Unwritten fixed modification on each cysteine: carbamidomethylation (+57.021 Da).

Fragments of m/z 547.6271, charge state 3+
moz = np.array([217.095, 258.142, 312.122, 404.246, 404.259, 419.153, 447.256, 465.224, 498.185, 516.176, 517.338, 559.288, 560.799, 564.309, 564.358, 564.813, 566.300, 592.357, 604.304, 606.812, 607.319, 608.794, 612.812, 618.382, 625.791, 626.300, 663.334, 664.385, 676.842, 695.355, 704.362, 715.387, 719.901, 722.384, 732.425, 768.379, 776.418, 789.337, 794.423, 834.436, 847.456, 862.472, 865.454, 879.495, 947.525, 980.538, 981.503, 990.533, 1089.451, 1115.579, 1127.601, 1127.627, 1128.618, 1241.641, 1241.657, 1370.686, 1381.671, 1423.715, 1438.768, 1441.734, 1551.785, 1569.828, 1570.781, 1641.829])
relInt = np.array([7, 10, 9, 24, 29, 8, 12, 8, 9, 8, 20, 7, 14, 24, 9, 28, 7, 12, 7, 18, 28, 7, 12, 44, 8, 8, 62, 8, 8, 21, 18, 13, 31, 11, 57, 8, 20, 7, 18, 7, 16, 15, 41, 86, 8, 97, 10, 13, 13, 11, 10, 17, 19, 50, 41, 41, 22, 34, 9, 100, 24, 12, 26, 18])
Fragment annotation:
mz,ion
447.256,y4
663.334,y6 +DT
776.418,y7 +L
847.456,y8 +A
606.812,y11²⁺ +HEV
1438.768,y13 +LI
719.901,y13²⁺
1569.828,y14 +M
695.355,b6
794.423,b7 +V
865.454,b8 +A
Suggested sequence: AMLIHEVALDTN(+0.98)GKK, probability 0.40

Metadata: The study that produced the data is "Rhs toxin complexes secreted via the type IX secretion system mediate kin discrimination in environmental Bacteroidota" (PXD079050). Origin (species): Chryseobacterium nematophagum. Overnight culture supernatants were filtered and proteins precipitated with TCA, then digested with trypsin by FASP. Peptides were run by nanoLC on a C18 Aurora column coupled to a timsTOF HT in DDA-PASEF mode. The digesting enzyme was trypsin. Spectra were acquired on timsTOF HT.